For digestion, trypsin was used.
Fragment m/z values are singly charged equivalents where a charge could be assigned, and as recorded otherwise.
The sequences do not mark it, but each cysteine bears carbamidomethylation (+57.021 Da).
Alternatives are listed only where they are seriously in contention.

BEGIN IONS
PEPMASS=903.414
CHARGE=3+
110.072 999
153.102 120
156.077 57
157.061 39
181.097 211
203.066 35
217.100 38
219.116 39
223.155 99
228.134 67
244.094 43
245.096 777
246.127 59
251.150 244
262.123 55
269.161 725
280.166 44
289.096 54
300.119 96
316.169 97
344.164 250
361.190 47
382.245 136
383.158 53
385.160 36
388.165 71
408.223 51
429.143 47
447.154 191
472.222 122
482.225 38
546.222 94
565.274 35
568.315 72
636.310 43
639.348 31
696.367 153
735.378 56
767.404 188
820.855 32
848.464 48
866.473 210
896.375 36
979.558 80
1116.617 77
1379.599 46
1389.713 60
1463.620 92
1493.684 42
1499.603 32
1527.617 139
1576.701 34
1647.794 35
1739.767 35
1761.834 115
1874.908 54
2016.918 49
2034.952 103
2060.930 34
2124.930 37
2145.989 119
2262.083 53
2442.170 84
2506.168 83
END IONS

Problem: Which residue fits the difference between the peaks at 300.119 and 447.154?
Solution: Between the peaks lies a gap of 147.035, matching methionine (M) with oxidation, for which the residue mass is 147.035.

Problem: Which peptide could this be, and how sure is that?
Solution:
1) SDPM[Oxidation]VQCINEESGEHIVAGAGELHL (almost certain)

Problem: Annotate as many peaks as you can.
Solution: Imm-H (110.07) | PM[Oxidation] internal (245.10) | y2 (269.16) | PM[Oxidation]V internal (344.16) | y2-H2O (251.15) | y9 (866.47) | b4 (447.15) | y8 (767.40) | y7 (696.37) | y3 (382.25) | PM[Oxidation]VQ internal (472.22) | y20-NH3 (2145.99) | y17 (1761.83) | y19 (2034.95) | b3 (300.12) | b5 (546.22) | y23-CH4SO (2442.17) | y23 (2506.17) | y10 (979.56) | y11 (1116.62) | y5 (568.32) | VQC internal (388.17) | VQ internal (228.13) | y14 (1389.71) | y18 (1874.91) | QC internal (289.10) | y21 (2262.08) | b4-CH4SO (383.16) | y9-H2O (848.46) | b4-H2O (429.14) | NE internal (244.09) | b5-CH4SO (482.23) | PM[Oxidation]-CO internal (217.10) | b2 (203.07) | y16 (1647.79) | y6 (639.35)

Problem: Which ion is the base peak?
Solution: Ion: Imm-H. m/z: 110.072. Corresponds to the immonium ion of histidine.

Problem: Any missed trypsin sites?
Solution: The peptide contains none.

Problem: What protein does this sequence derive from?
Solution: Translation elongation factor 2 (LOC118265757, A0A9R0CZA2, Spodoptera frugiperda), residues 516 to 540; number of other genes with the same peptide: 2.

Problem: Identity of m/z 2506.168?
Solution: That peak, m/z 2506.168, is y23: the last 23 residues (PMVQCINEESGEHIVAGAGELHL), charge 1+.